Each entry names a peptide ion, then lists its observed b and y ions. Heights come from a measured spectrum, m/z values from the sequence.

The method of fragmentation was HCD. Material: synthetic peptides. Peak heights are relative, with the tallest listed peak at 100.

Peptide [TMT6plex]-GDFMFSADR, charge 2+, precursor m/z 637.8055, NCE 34
175.119 [100] [y1]; 287.192 [5] [b1]; 290.146 [3] [y2]; 361.183 [2] [y3]; 402.219 [47] [b2]; 448.215 [5] [y4]; 549.287 [20] [b3]; 595.283 [8] [y5]; 680.328 [43] [b4]; 726.324 [5] [y6]
827.396 [22] [b5]; 873.392 [33] [y7]; 914.428 [15] [b6]; 985.465 [9] [b7]; 988.419 [4] [y8]; 1100.492 [54] [b8]

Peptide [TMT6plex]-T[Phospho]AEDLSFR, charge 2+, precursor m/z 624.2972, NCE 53
175.119 [100] [y1]; 322.187 [16] [y2]; 409.219 [10] [y3]; 411.184 [3] [b1]; 522.303 [35] [y4]; 611.264 [1] [b3]; 637.330 [5] [y5]; 726.291 [2] [b4]; 766.373 [2] [y6]; 837.410 [1] [y7]

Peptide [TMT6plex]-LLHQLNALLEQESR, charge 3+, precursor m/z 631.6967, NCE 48
175.119 [20] [y1]; 262.151 [34] [y2]; 297.202 [32] [b3^2+]; 343.254 [89] [b1]; 361.232 [65] [b4^2+]; 391.194 [4] [y3]; 417.774 [6] [b5^2+]; 456.338 [100] [b2]; 474.795 [9] [b6^2+]; 510.314 [4] [b7^2+]
519.252 [10] [y4]; 593.397 [35] [b3]; 648.295 [6] [y5]; 721.456 [3] [b4]; 761.379 [9] [y6]; 874.463 [4] [y7]; 945.500 [4] [y8]; 1059.543 [3] [y9]

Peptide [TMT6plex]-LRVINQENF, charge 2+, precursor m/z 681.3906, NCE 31
166.086 [7] [y1]; 280.129 [11] [y2]; 343.254 [2] [b1]; 356.258 [2] [b4^2+]; 409.172 [2] [y3]; 413.279 [8] [b5^2+]; 477.308 [16] [b6^2+]; 499.355 [4] [b2]; 541.830 [73] [b7^2+]; 598.424 [2] [b3]
598.851 [100] [b8^2+]; 651.273 [2] [y5]; 711.508 [11] [b4]; 825.551 [11] [b5]; 953.609 [13] [b6]; 1019.527 [4] [y8]; 1082.652 [26] [b7]; 1196.695 [6] [b8]

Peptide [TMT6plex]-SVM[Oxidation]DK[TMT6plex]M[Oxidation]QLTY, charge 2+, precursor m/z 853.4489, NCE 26
283.129 [4] [y2]; 317.202 [13] [b1]; 416.271 [14] [b2]; 518.299 [8] [b5^2+]; 563.306 [5] [b3]; 655.846 [34] [b7^2+]; 678.333 [55] [b4]; 695.351 [2] [y9^2+]; 712.388 [97] [b8^2+]; 762.912 [100] [b9^2+]
1028.565 [42] [y6]; 1035.591 [3] [b5]; 1143.592 [7] [y7]; 1290.627 [5] [y8]; 1389.696 [5] [y9]; 1423.769 [5] [b8]

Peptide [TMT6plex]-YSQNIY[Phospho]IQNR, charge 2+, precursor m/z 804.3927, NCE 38
175.119 [100] [y1]; 289.162 [42] [y2]; 393.234 [97] [b1]; 417.220 [30] [y3]; 480.266 [43] [b2]; 530.305 [23] [y4]; 608.324 [45] [b3]; 722.367 [93] [b4]; 773.334 [23] [y5]; 835.451 [69] [b5]
886.418 [14] [y6]; 1000.461 [18] [y7]; 1078.481 [41] [b6]; 1191.565 [15] [b7]; 1215.552 [36] [y9]; 1319.623 [7] [b8]; 1433.666 [20] [b9]

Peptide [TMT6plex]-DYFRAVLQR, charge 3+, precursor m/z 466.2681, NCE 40
175.119 [100] [y1]; 208.634 [2] [y3^2+]; 303.178 [21] [y2]; 345.197 [83] [b1]; 371.738 [5] [y6^2+]; 406.219 [49] [b4^2+]; 416.262 [56] [y3]; 441.737 [32] [b5^2+]; 445.272 [10] [y7^2+]; 491.271 [57] [b6^2+]
508.260 [83] [b2]; 515.330 [42] [y4]; 526.804 [90] [y8^2+]; 547.813 [29] [b7^2+]; 586.367 [69] [y5]; 611.843 [20] [b8^2+]; 655.329 [21] [b3]; 882.467 [1] [b5]; 981.536 [2] [b6]

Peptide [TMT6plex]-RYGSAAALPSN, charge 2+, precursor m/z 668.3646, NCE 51
133.061 [50] [y1]; 220.093 [100] [y2]; 317.146 [34] [y3]; 382.716 [45] [b5^2+]; 386.271 [38] [b1]; 418.235 [32] [b6^2+]; 453.753 [7] [b7^2+]; 549.335 [5] [b2]; 606.356 [7] [b3]; 693.388 [25] [b4]
764.425 [76] [b5]; 835.462 [81] [b6]; 906.500 [28] [b7]

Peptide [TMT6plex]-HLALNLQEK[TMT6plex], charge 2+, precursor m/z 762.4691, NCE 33
367.229 [100] [b1]; 376.276 [41] [y1]; 389.742 [2] [b5^2+]; 480.313 [69] [b2]; 505.318 [27] [y2]; 551.350 [58] [b3]; 633.377 [31] [y3]; 664.434 [30] [b4]; 746.461 [26] [y4]; 778.477 [30] [b5]
860.504 [43] [y5]; 891.561 [19] [b6]; 973.588 [33] [y6]; 1019.620 [11] [b7]; 1044.625 [60] [y7]; 1148.662 [13] [b8]; 1157.709 [49] [y8]

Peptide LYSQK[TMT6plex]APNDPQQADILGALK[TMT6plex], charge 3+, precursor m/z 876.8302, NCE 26
376.276 [30] [y1]; 489.360 [30] [y2]; 560.397 [20] [y3]; 617.418 [100] [y4]; 691.914 [20] [y11^2+]; 730.502 [60] [y5]; 800.420 [20] [b12^2+]; 835.939 [20] [b13^2+]; 843.586 [10] [y6]; 849.503 [20] [b5]
854.975 [20] [y14^2+]; 893.452 [40] [b14^2+]; 920.540 [30] [b6]; 949.994 [20] [b15^2+]; 958.613 [20] [y7]; 1006.536 [20] [b16^2+]; 1029.651 [20] [y8]; 1246.663 [30] [b9]

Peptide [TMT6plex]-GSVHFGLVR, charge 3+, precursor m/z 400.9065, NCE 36
175.119 [46] [y1]; 274.187 [4] [y2]; 287.192 [12] [b1]; 296.184 [4] [y5^2+]; 305.679 [11] [b4^2+]; 364.714 [4] [y6^2+]; 374.224 [88] [b2]; 387.271 [4] [y3]; 407.724 [7] [b6^2+]; 444.293 [59] [y4]
473.292 [100] [b3]; 591.361 [61] [y5]; 610.351 [9] [b4]; 728.420 [4] [y6]